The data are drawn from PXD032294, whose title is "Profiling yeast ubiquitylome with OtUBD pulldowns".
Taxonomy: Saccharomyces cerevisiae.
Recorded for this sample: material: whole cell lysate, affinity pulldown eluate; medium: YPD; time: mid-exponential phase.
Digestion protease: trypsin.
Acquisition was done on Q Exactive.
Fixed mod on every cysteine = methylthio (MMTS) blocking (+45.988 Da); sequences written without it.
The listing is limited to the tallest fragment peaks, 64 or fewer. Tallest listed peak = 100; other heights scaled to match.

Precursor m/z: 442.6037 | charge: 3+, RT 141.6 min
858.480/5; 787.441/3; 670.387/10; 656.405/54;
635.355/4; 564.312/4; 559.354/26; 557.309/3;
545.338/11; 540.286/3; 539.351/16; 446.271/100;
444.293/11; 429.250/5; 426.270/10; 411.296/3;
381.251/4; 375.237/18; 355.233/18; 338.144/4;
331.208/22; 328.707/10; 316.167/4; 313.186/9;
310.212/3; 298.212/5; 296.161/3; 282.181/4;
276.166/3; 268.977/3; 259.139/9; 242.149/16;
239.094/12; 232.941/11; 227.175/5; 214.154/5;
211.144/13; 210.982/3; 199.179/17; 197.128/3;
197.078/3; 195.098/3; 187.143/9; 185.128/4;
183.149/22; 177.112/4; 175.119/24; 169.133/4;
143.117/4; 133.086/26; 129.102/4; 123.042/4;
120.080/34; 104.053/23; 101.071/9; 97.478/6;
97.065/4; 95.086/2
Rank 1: LLQLAMPIAVTR
Certainty: 0.99
Mods: none
Formula: C60H108N16O15S
Matched intensity: 67%
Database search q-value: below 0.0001
Protein: Protein LDB19 (LDB19, Q12502)
Protein's organism: Saccharomyces cerevisiae
Order taken from the database: none
Fragment annotation: {"101.071": "imm Q", "104.053": "imm M", "175.119": "y1+", "183.149": "internal PI-CO", "185.128": "internal LA", "199.179": "a2+", "211.144": "internal PI", "214.154": "internal LQ-CO", "227.175": "b2+", "242.149": "internal LQ", "259.139": "y2-NH3+", "276.166": "y2+", "282.181": "internal PIA", "313.186": "internal QLA", "316.167": "internal LAM", "328.707": "y6++", "355.233": "b3+", "375.237": "y3+", "381.251": "internal PIAV", "426.270": "internal LQLA", "429.250": "y4-NH3+", "446.271": "y4+", "539.351": "b5+", "559.354": "y5+", "656.405": "y6+", "670.387": "b6+", "787.441": "y7+", "858.480": "y8+"}